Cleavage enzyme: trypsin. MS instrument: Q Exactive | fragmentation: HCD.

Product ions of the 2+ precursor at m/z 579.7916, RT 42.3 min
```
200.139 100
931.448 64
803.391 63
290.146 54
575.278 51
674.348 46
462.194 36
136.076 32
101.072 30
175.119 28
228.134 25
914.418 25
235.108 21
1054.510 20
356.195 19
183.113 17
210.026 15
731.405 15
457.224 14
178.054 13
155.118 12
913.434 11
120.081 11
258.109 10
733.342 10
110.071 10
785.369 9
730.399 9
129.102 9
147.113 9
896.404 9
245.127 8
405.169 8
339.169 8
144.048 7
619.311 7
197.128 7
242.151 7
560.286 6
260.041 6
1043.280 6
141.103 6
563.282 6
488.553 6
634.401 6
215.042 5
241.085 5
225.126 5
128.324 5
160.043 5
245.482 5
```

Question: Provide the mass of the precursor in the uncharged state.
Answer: Multiplying (m/z − 1.00728) by 2 gives a neutral mass of 1157.569 Da.

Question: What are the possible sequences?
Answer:
1) NLQEVLGDDR (prob. 99%)

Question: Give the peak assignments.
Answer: 175.119 is y1 +R, 290.146 is y2 +D, 405.169 is y3 +D, 462.194 is y4 +G, 575.278 is y5 +L, 674.348 is y6 +V, 803.391 is y7 +E, 931.448 is y8 +Q, 228.134 is b2 +NL, 356.195 is b3 +Q, 913.434 is y8-18, 914.418 is y8-17, 457.224 is y8-18^2, 339.169 is b3-17, 200.139 is a2, 242.151 is internal-LQ, 258.109 is internal-QE, 101.072 is immonium Q

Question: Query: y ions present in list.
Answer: y1, y2, y3, y4, y5, y6, y7 and y8.